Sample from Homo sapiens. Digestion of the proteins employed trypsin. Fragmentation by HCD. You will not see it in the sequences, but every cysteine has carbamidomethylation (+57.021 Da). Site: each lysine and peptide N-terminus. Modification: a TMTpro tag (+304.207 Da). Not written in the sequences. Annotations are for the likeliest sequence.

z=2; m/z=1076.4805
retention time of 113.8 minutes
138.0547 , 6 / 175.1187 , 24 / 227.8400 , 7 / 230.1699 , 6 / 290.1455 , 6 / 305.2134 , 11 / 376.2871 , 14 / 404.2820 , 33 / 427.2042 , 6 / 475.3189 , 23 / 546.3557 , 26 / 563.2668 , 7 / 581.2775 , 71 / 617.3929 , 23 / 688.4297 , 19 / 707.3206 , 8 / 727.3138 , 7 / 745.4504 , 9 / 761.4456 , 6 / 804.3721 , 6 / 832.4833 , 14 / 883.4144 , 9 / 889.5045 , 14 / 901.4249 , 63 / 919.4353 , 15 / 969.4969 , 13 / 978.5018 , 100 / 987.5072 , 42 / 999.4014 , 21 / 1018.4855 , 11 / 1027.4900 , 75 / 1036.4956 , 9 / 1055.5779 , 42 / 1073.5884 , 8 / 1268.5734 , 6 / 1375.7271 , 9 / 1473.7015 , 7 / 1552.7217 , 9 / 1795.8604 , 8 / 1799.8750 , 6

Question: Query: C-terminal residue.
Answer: Arginine, R.

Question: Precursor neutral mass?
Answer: (m/z − 1.00728) × 2 = 2150.946 Da.

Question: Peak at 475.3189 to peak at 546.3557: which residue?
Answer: The spacing of 71.0368 matches alanine (A), whose residue mass is 71.0371.

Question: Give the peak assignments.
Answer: {"p-H3PO4++": 1027.4900, "y(5)+": 581.2775, "y(9)-H3PO4+": 901.4249, "b(10)-H3PO4+": 1055.5779, "b(1)+": 404.2820, "b(3)+": 546.3557, "y(1)+": 175.1187, "b(4)+": 617.3929, "b(2)+": 475.3189, "y(9)+": 999.4014, "b(5)+": 688.4297, "b(8)+": 889.5045, "a(1)+": 376.2871, "b(7)+": 832.4833, "cleaved tag": 305.2134, "b(6)+": 745.4504, "y(7)-H3PO4+": 707.3206, "b(14)-H3PO4+": 1473.7015, "y(5)-H2O+": 563.2668, "y(2)+": 290.1455, "y(8)-H3PO4+": 804.3721, "y(3)+": 427.2042}

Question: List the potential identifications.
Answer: VAAAAGSGPS(+79.97)PPGS(+79.97)PGHDR - 99%

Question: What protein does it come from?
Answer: Phosphatidylinositol 4-kinase type 2-alpha (PI4K2A, Q9BTU6), residues 38 to 56.

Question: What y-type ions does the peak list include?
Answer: y1, y2, y3, y5 and y9.

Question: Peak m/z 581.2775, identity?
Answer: It is y(5)+ at m/z 581.2775: the last 5 residues (PGHDR), charge 1+.

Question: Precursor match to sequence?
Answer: The m/z calculates to 1076.4809, so the error is -0.4 ppm.